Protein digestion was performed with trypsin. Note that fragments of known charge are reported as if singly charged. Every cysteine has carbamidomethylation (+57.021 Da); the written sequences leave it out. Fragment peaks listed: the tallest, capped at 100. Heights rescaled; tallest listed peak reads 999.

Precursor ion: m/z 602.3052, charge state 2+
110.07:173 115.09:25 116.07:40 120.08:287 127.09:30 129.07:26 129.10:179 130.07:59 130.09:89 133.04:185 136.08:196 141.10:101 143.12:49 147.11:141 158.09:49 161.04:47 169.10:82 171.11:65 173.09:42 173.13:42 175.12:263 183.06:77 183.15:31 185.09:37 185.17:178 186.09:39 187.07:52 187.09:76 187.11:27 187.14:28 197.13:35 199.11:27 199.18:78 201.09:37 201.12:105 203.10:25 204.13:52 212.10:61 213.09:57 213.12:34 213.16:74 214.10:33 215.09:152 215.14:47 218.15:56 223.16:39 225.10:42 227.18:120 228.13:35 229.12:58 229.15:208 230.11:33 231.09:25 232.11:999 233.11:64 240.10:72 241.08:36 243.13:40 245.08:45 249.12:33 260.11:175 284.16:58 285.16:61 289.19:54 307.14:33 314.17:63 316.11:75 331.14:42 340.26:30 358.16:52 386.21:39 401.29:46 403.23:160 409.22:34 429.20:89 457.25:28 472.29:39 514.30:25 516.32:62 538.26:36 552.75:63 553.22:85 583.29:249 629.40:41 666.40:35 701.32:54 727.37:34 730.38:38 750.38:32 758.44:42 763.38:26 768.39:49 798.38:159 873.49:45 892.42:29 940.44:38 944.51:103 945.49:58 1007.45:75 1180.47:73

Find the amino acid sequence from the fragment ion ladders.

The precursor appears at m/z 602.3052 with charge 2+; its neutral mass is 1202.596 Da.

y ladder from the C-terminus, baseline water + proton = 19.018:
y1 147.11: +128.09 = K
y2 218.15: +71.04 = A
y3 289.19: +71.04 = A
y4 403.23: +114.04 = N
y5 516.32: +113.09 = L/I
y6 629.40: +113.08 = L/I
y7 758.44: +129.04 = E
y ion 944.51: +186.07 = a gap (could be W, or A + D, or E + G, in either order)
From the last y ion to the intact peptide (MH+): 259.09 = a gap (could be C(+57.02) + V, or M + Q, in either order)

From the N-terminus, the b series, with one proton (1.007) as its origin:
b2 260.11: +259.10 = a gap (could be C(+57.02) + V, or M + Q, in either order)
b3 331.14: +71.03 = A

b 331.14 plus y 758.44 differs from the neutral mass plus two protons by 115.03 = D

These singly charged ions give only part of the sequence: [259.10 Da]ADELLNAAK. L stands for leucine or isoleucine, which have the same mass.

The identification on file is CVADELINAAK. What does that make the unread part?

259.10 Da is C[+57.0215]V, whose residues add up to 259.099.
The whole peptide comes to 1202.597 Da, against 1202.596 measured.

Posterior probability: 99%
Labelled peaks:
m/z 232.11: a2
m/z 133.04: a1
m/z 129.10: y1-H2O
m/z 260.11: b2
m/z 403.23: y4
m/z 147.11: y1
m/z 201.12: y2-NH3
m/z 944.51: y9
m/z 130.09: y1-NH3
m/z 429.20: internal-ADEL
m/z 316.11: internal-ADE
m/z 516.32: y5
m/z 218.15: y2
m/z 289.19: y3
m/z 358.16: internal-DEL
m/z 331.14: b3
m/z 758.44: y7
m/z 629.40: y6
m/z 386.21: y4-NH3